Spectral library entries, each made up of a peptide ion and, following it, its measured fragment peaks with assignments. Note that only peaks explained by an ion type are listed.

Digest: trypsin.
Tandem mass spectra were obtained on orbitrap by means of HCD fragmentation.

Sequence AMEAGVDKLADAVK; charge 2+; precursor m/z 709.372
129.102 100 y1-18
130.086 25 y1-17
147.113 82 y1
175.089 67 a2
203.085 46 b2
300.158 17 int LAD
317.218 25 y3
332.128 35 b3
543.809 32 y11^2
599.326 19 y12-18^2
608.331 44 y12^2
673.853 36 y13^2
700.374 20 precursor-18^2
744.463 18 y7
859.485 35 y8
1015.569 42 y10
1086.615 40 y11
1101.525 29 b11
1172.566 19 b12
1215.646 33 y12
Reliability: very high, 99%

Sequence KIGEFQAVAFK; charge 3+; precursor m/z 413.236
120.081 100 imm F
129.102 43 y1-18
130.086 13 y1-17
143.118 18 int IG-28
147.113 30 y1
171.113 18 int IG
232.645 6 y4^2
242.151 14 int AVA
276.134 6 int FQ
276.172 5 y2-18
294.182 38 y2
300.156 11 int IGE
365.218 52 y3
400.253 8 a4
428.250 31 b4
464.288 19 y4
535.325 43 y5
547.324 10 a5
557.304 6 b5-18
575.319 15 b5
646.357 21 y6-17
Reliability: very high, 99%

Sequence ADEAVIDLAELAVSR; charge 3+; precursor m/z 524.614
159.077 13 a2
171.113 9 int AV
175.119 13 y1
187.071 27 b2
201.086 25 int EA
201.123 7 int ID-28
229.119 15 int ID
245.125 11 y2-17
262.151 22 y2
300.155 12 int EAV
316.114 24 b3
328.187 10 int VID
361.218 43 y3
387.149 28 b4
432.256 100 y4
458.226 8 a5
486.217 25 b5
545.339 62 y5
581.292 8 b6-18
599.300 16 b6
656.366 8 y6-18
674.380 64 y6
745.421 42 y7
827.413 9 b8
858.499 12 y8
973.530 20 y9
Reliability: very high, 99%

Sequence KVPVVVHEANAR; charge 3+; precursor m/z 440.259
175.120 33 y1
296.198 60 int VPV
349.172 28 y6^2
448.245 28 y8^2
489.271 32 y9-17^2
546.307 100 y10^2
560.279 62 y5
697.342 73 y6
796.410 53 y7
895.459 43 y8
Reliability: very high, 99%

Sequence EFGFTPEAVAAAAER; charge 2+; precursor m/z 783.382
120.081 31 imm F
175.119 5 y1
227.103 3 int PE
249.123 15 a2
259.107 13 b2-18
277.119 5 b2
298.140 3 int PEA
306.147 6 a3
334.139 8 b3
446.237 3 y4
463.200 4 b4-18
481.209 3 b4
492.761 11 y10^2
517.272 7 y5
543.286 3 y11^2
564.240 11 b5-18
582.257 3 b5
588.310 11 y6
687.373 8 y7
758.413 10 y8
774.372 15 precursor-18^2
887.455 5 y9
984.508 100 y10
1085.557 25 y11
1289.647 10 y13
Reliability: very high, 99%

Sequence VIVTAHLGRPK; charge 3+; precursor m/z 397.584
129.102 61 y1-18
130.087 19 y1-17
147.112 41 y1
185.164 100 a2
213.160 22 b2
244.165 16 y2
354.220 47 y6^2
389.738 24 y7^2
440.265 37 y8^2
457.285 23 y4
489.796 99 y9^2
546.339 25 y10^2
570.372 40 y5
707.429 29 y6
Reliability: very high, 99%